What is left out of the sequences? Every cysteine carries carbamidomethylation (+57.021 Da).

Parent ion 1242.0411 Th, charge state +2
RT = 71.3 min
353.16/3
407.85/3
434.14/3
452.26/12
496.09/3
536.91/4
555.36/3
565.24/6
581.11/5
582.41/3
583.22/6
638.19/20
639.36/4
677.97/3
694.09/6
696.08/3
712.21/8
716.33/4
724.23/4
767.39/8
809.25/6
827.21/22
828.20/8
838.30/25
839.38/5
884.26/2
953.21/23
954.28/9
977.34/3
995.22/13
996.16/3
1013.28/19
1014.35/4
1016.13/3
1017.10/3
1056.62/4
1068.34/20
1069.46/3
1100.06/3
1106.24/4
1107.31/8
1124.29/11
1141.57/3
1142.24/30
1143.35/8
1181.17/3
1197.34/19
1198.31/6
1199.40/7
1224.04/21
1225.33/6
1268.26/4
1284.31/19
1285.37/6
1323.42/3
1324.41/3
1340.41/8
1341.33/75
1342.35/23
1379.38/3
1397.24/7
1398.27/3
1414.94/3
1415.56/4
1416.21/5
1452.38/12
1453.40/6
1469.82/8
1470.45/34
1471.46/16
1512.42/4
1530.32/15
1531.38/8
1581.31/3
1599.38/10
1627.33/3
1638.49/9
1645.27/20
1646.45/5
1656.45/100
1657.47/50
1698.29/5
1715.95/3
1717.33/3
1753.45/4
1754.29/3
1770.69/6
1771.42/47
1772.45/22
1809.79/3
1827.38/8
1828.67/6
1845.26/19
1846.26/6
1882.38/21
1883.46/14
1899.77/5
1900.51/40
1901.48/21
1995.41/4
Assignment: GPDEAIEDGEEGSEDDAEWVVTK(+6) [0.99]
Theoretical neutral mass: 2482.0603 Da | Precursor error: +3.0 ppm | Bond coverage: 16 of 22 | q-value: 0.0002 | Neutral mass: 2482.068 Da | Stretches of unproven order: G1-D3, E4-I6, V21-K23
Matched peaks:
| m/z | ion |
|---|---|
| 353.16 | y3 |
| 434.14 | y4-H2O |
| 452.26 | y4 |
| 583.22 | b6 |
| 638.19 | y5 |
| 639.36 | y5 M+1 |
| 694.09 | b7-H2O |
| 712.21 | b7 |
| 767.39 | y6 |
| 809.25 | b8-H2O |
| 827.21 | b8 |
| 828.20 | b8 M+1 |
| 838.30 | y7 |
| 839.38 | y7 M+1 |
| 884.26 | b9 |
| 953.21 | y8 |
| 954.28 | y8 M+1 |
| 995.22 | b10-H2O |
| 996.16 | b10-H2O M+1 |
| 1013.28 | b10 |
| 1014.35 | b10 M+1 |
| 1068.34 | y9 |
| 1069.46 | y9 M+1 |
| 1107.31 | y20++ |
| 1124.29 | b11-H2O |
| 1142.24 | b11 |
| 1143.35 | b11 M+1 |
| 1181.17 | b12-H2O |
| 1197.34 | y10 |
| 1198.31 | y10 M+1 |
| 1199.40 | b12 |
| 1268.26 | b13-H2O |
| 1284.31 | y11 |
| 1285.37 | y11 M+1 |
| 1323.42 | y12-H2O |
| 1324.41 | y12-NH3 |
| 1341.33 | y12 |
| 1342.35 | y12 M+1 |
| 1397.24 | b14-H2O |
| 1398.27 | b14-H2O M+1 |
| 1452.38 | y13-H2O |
| 1470.45 | y13 |
| 1471.46 | y13 M+1 |
| 1512.42 | b15-H2O |
| 1530.32 | b15 |
| 1531.38 | b15 M+1 |
| 1599.38 | y14 |
| 1627.33 | b16-H2O |
| 1638.49 | y15-H2O |
| 1645.27 | b16 |
| 1646.45 | b16 M+1 |
| 1656.45 | y15 |
| 1657.47 | y15 M+1 |
| 1698.29 | b17-H2O |
| 1753.45 | y16-H2O |
| 1754.29 | y16-H2O M+1 |
| 1771.42 | y16 |
| 1772.45 | y16 M+1 |
| 1827.38 | b18-H2O |
| 1845.26 | b18 |
| 1846.26 | b18 M+1 |
| 1900.51 | y17 |
| 1901.48 | y17 M+1 |

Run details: Sample: Mus musculus. Recorded for this sample: strain: TtT/GF; material: cultured cells; silac mix: vehicle (light) and SB431542 TGFβ receptor I inhibitor (heavy); fraction: fraction 13. The digest was prepared with trypsin. The instrument was LTQ Orbitrap. The fragment scans are low resolution (about ±0.5 m/z).